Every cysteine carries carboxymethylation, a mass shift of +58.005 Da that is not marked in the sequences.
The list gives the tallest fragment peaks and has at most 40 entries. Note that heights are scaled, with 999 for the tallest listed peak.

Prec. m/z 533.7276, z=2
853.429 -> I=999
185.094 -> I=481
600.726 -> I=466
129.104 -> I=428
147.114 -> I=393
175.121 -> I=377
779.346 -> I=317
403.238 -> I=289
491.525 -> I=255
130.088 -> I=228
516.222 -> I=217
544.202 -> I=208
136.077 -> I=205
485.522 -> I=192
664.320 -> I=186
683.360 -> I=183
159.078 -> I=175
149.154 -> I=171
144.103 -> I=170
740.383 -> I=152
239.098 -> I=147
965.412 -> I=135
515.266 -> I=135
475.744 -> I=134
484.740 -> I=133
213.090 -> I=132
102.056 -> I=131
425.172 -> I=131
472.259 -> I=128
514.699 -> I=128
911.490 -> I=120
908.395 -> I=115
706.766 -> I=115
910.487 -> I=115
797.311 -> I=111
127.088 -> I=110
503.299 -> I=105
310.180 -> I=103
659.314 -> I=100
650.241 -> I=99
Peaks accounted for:
102.056 → imm(E)
159.078 → b2
175.121 → y1
503.299 → y4
664.320 → y5
779.346 → y6
908.395 → y7
965.412 → y8
Candidate: TGEDCSQLR
How sure: confident
Mods: only the fixed ones
Formula: C40H67N13O19S
Calculated mass: 1065.4397 Da
Share of listed intensity explained: 18%
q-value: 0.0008
Residues the ladder does not order: S6-L8

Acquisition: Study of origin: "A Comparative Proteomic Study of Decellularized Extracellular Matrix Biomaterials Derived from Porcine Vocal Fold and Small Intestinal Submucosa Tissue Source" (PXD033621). Organism: Sus scrofa. Sample conditions: material: small intestinal submucosa; treatment: decellularized (commercial). The proteins were cleaved with trypsin. The mass spectrometer used for acquisition was Orbitrap Fusion.